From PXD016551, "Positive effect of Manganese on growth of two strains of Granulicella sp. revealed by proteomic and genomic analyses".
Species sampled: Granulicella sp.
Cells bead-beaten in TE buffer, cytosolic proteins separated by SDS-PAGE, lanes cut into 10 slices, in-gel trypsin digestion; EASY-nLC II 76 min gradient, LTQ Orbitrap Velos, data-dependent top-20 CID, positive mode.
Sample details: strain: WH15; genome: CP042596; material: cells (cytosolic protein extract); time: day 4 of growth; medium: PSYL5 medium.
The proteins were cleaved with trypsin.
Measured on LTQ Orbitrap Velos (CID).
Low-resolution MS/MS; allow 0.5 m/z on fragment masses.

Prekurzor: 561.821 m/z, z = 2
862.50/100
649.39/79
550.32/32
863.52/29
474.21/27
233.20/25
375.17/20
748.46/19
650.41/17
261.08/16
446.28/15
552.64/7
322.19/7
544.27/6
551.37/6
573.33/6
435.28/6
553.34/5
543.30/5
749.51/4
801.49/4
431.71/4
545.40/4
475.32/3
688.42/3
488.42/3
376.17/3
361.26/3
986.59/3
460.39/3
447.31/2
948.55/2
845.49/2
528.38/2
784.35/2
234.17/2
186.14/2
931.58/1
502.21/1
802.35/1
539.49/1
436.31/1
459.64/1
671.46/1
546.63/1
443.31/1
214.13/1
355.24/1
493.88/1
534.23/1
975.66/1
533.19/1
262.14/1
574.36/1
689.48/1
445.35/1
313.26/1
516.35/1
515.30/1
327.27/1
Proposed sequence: FINVVDLFR (confidence 0.99)
Formula: C54H83N13O13 | Theoretical neutral mass: 1121.6233 Da | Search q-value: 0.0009 | Order not shown by the fragments: none
Ions assigned:
* 322.19 = y2 +FR
* 435.28 = y3 +L
* 550.32 = y4 +D
* 649.39 = y5 +V
* 748.46 = y6 +V
* 862.50 = y7 +N
* 431.71 = y7++
* 488.42 = y8++ +I
* 261.08 = b2 +FI
* 375.17 = b3 +N
* 474.21 = b4 +V
* 573.33 = b5 +V
* 688.42 = b6 +D
* 801.49 = b7 +L
* 948.55 = b8 +F
* 845.49 = y7-NH3
* 233.20 = a2
* 446.28 = a4
* 376.17 = b3 13C
* 436.31 = y3 13C
* 475.32 = b4 13C
* 551.37 = y4 13C
* 574.36 = b5 13C
* 650.41 = y5 13C
* 689.48 = b6 13C
* 749.51 = y6 13C
* 802.35 = b7 13C
* 863.52 = y7 13C